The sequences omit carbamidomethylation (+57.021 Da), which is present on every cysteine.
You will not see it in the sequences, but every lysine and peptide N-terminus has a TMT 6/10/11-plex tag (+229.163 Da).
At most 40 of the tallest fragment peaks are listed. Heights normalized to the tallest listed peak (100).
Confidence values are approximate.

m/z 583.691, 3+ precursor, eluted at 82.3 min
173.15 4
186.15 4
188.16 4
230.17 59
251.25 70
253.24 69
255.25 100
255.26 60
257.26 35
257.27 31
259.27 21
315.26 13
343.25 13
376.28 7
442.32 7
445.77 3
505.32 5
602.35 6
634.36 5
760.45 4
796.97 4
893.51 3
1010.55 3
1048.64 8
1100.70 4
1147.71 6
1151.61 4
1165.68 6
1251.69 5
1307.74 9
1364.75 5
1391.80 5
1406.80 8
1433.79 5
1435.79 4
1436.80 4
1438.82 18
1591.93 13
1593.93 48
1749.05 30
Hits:
1) LVCVGKEEK | good, 90%
Mods: only the fixed ones | Molecular formula: C69[13C]12H140N15[15N]3O21S | Backbone bonds with an ion: 7 of 8 | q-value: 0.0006 | Source protein: Glutathione reductase (A0A3Q2DLQ3) | Precursor neutral mass: 1748.051 Da
Annotated peaks:
cleaved tag	230.17
a1	315.26
b1	343.25
y1	376.28
b2	442.32
y2	505.32
b3	602.35
y3	634.36
y5	1048.64
y6	1147.71
y7	1307.74
y8	1406.80
prec	1749.05

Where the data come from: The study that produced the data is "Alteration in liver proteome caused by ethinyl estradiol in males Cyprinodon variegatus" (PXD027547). The origin of the sample is Cyprinodon variegatus. Recorded for this sample: run type: fraction series; material: liver; sex: male; TMT mix: 5 ethinyl estradiol 100 ng/L pools and 5 solvent control (DMSO) pools; time: 7 days exposure. Protease used: trypsin. Recorded on LTQ Orbitrap Elite.